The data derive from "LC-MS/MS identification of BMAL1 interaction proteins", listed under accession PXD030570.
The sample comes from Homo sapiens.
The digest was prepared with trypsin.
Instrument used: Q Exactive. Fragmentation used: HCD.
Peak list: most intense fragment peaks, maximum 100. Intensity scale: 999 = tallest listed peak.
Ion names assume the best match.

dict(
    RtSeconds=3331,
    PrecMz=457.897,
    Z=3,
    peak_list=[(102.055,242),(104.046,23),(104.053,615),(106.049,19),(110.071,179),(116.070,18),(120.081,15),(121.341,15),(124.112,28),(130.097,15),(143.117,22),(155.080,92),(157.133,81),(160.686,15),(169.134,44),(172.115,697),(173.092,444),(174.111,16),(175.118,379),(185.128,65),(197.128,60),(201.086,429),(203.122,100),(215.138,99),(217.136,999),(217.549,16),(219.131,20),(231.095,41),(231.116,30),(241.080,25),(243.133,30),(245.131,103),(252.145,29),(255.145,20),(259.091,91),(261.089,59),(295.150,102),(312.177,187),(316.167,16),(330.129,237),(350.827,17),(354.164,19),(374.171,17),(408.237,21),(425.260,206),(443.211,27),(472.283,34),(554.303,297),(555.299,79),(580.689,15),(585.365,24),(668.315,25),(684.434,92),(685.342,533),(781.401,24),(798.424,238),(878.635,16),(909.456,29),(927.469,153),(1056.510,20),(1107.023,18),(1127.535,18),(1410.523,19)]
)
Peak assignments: 217.136 -> a2; 104.053 -> M immonium; 685.342 -> y5; 173.092 -> internal AE-CO; 201.086 -> internal AE; 175.118 -> y1; 554.303 -> y4; 102.055 -> E immonium; 798.424 -> y6; 330.129 -> internal AEE; 425.260 -> y3; 312.177 -> y2; 110.071 -> H immonium; 927.469 -> y7; 245.131 -> b2; 295.150 -> y2-NH3; 215.138 -> internal EI-CO; 259.091 -> internal EE; 157.133 -> internal IA-CO; 185.128 -> internal IA; 261.089 -> internal ME; 231.095 -> internal EE-CO; 243.133 -> internal EI; 909.456 -> y7-H2O; 443.211 -> internal IAEE; 668.315 -> y5-NH3; 241.080 -> internal EE-H2O; 781.401 -> y6-NH3; 408.237 -> y3-NH3; 1056.510 -> y8; 374.171 -> internal EIM; 316.167 -> b3
Best hit: MIAEEIMEIHR
Certainty: near certain
Modified residues: none
Molecular formula: C58H98N16O18S2
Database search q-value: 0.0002
Protein match: Basic helix-loop-helix ARNT-like protein 1 (BMAL1, O00327)
Residues: 498-508
Protein's organism: Homo sapiens
Precursor neutral mass: 1370.669 Da
Order not shown by the fragments: M1-I2